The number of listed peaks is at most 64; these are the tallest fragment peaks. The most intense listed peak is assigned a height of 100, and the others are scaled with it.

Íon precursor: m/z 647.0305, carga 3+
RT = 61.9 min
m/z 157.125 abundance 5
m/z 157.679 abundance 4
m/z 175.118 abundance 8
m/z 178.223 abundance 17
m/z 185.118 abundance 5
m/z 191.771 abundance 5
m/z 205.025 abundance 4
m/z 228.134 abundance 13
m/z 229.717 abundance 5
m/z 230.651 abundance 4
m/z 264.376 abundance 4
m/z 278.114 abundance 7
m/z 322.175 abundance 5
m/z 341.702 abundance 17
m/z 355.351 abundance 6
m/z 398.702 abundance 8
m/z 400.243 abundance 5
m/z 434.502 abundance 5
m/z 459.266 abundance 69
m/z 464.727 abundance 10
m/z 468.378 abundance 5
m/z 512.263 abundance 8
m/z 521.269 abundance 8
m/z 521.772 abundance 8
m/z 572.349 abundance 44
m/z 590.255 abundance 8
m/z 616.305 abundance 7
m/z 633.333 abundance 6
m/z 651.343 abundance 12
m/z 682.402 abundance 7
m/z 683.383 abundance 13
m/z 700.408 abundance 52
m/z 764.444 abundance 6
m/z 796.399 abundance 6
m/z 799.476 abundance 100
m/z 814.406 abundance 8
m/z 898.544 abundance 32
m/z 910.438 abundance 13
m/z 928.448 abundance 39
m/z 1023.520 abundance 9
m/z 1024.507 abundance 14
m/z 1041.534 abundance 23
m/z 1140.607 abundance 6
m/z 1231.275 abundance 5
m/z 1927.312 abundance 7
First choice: QPIGPGTYNLVVQLGNLR - high, 99%
Mods: none
Molecular formula: C87H143N25O25
Monoisotopic mass: 1938.0687 Da
Precursor error: +0.5 ppm
Share of listed intensity explained: 74%
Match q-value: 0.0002
Measured neutral mass: 1938.070 Da
Annotated peaks: 175.12 -> y1, 228.13 -> internal NL, 278.11 -> internal YN, 322.18 -> b3-NH3, 400.24 -> y7++, 459.27 -> y4, 572.35 -> y5, 633.33 -> b7-H2O, 651.34 -> b7, 683.38 -> y6-NH3, 700.41 -> y6, 796.40 -> b8-H2O, 799.48 -> y7, 814.41 -> b8, 898.54 -> y8, 910.44 -> b9-H2O, 928.45 -> b9, 1023.52 -> b10-H2O, 1024.51 -> b10-NH3, 1041.53 -> b10, 1140.61 -> b11

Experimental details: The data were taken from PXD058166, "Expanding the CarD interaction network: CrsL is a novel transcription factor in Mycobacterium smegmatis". The specimen is from Mycolicibacterium smegmatis. Experimental condition: material: cells; genotype: wild type (untagged); time: stationary phase (24 h); medium: Middlebrook 7H9 with 0.2% glycerol and 0.05% Tween 80; extract: anti-FLAG immunoprecipitation eluate. The digestion used trypsin. Acquisition: HCD on Orbitrap Fusion Lumos.